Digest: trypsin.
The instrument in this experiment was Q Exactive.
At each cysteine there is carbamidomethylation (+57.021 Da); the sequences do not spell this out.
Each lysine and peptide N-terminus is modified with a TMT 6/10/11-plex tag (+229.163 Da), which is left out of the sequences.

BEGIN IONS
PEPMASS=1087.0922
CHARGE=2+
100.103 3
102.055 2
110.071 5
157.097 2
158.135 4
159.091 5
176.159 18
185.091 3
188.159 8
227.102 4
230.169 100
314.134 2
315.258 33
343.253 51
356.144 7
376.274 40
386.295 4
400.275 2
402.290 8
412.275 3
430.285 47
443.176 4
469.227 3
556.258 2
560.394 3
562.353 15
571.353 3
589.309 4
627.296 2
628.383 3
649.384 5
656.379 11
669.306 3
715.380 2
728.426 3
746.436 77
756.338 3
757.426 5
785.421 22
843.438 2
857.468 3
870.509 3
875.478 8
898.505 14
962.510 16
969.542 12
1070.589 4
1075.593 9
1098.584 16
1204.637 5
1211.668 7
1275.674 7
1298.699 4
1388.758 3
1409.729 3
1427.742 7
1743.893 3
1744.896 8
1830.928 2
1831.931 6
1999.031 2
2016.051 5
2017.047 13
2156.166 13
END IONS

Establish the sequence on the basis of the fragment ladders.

The neutral mass is 2172.170 Da for the 2+ precursor at m/z 1087.0922.

y fragments, read from the C-terminus, starting with one water and one proton (19.018):
y1 376.274: +357.256 = K(+229.16)
y2 562.353: +186.079 = W
y3 649.384: +87.031 = S
y4 746.436: +97.052 = P
y5 875.478: +129.042 = E
y6 962.510: +87.032 = S
y7 1075.593: +113.083 = L/I
y8 1204.637: +129.044 = E
y9 1275.674: +71.037 = A
y10 1388.758: +113.084 = L/I
y? 1743.893: +355.135 = a stretch that the mass alone does not identify
y? 1830.928: +87.035 = S
How far from the last y ion to MH+? 342.25 = L/I with the terminal +229.16

b series read N-terminus first; origin at a proton (1.007):
b1 343.253: +342.246 = L/I with the terminal +229.16
b2 430.285: +87.032 = S
b4 656.379: +226.094 = maybe E + P; order not shown
b5 785.421: +129.042 = E
b6 898.505: +113.084 = L/I
b7 969.542: +71.037 = A
b8 1098.584: +129.042 = E
b9 1211.668: +113.084 = L/I
b10 1298.699: +87.031 = S
b11 1427.742: +129.043 = E

From these steps alone: LS[226.094 Da]ELAELSEPSWK. Read L as L or I.

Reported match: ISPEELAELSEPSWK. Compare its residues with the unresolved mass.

- PE: calculated 226.095, observed 226.094
The peptide's calculated mass is 2172.172 Da.

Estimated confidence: near certain, 99%
Peak annotations: 102.06 is imm E, 157.10 is internal-SP-CO, 159.09 is imm W, 185.09 is internal-SP, 227.10 is internal-PE, 230.17 is intact tag, 314.13 is internal-SPE, 315.26 is a1, 343.25 is b1, 356.14 is internal-PEE, 376.27 is y1, 402.29 is a2, 412.28 is b2-H2O, 430.29 is b2, 443.18 is internal-SPEE, 469.23 is internal-PEEL, 562.35 is y2, 628.38 is a4, 649.38 is y3, 656.38 is b4, 669.31 is internal-PEELAE, 728.43 is y4-H2O, 746.44 is y4, 757.43 is a5, 785.42 is b5, 857.47 is y5-H2O, 870.51 is a6, 875.48 is y5, 898.51 is b6, 962.51 is y6, 969.54 is b7, 1070.59 is a8, 1075.59 is y7, 1098.58 is b8, 1204.64 is y8, 1211.67 is b9, 1275.67 is y9, 1298.70 is b10, 1388.76 is y10, 1409.73 is b11-H2O, 1427.74 is b11, 1743.89 is y13, 1830.93 is y14